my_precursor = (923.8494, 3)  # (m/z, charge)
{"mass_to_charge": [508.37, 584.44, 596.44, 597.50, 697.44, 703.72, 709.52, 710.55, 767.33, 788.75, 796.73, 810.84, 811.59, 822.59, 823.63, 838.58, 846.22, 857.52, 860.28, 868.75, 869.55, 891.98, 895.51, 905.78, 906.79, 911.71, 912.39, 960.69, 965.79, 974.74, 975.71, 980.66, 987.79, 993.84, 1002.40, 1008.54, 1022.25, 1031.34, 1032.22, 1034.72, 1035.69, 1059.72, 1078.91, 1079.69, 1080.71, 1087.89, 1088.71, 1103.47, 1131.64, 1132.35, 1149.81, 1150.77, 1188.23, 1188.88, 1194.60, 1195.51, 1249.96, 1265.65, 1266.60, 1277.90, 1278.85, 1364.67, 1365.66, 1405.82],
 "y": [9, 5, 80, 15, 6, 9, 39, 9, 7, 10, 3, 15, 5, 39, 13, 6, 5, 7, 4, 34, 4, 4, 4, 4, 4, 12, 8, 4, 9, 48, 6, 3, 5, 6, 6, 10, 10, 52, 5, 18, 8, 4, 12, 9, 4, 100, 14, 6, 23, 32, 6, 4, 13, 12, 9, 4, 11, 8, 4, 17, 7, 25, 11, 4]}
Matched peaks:
596.44 → y(6)
709.52 → y(7)
822.59 → y(8)
1034.72 → y(10)
1149.81 → y(11)
1277.90 → y(13)
1405.82 → y(14)
703.72 → y(14)++
788.75 → y(16)++
846.22 → y(17)++
1002.40 → y(20)++
1059.72 → y(21)++
1103.47 → y(22)++
1131.64 → y(23)++
1188.23 → y(24)++
508.37 → b(5)
767.33 → b(8)
895.51 → b(9)
1008.54 → b(10)
1194.60 → b(12)
1265.65 → b(13)
1364.67 → b(14)
810.84 → b(17)++
868.75 → b(18)++
974.74 → b(20)++
1031.34 → b(21)++
1087.89 → b(22)++
1249.96 → b(26)++
965.79 → b(20)-H2O++
1022.25 → b(21)-H2O++
597.50 → y(6) 13C
710.55 → y(7) 13C
823.63 → y(8) 13C
1035.69 → y(10) 13C
1150.77 → y(11) 13C
1195.51 → b(12) 13C
1266.60 → b(13) 13C
1278.85 → y(13) 13C
1365.66 → b(14) 13C
Putative IDs: {"VTGHLGSDQLADAVKGADLVLIPAGVPR": 0.99}
Calculated monoisotopic mass: 2768.5185 Da
Precursor mass error: +2.8 ppm
Share of listed intensity explained: 79%
Bond coverage: 18 of 27
Organism: Magallana gigas
Measured neutral mass: 2768.526 Da
Residues the ladder does not order: V1-H4, G16-A17, L19-V20, P23-V26, P27-R28

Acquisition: Biological source: Magallana gigas. The protease used was trypsin. Fragment ions were generated by CID. Expect fragment mass errors of up to 0.5 m/z.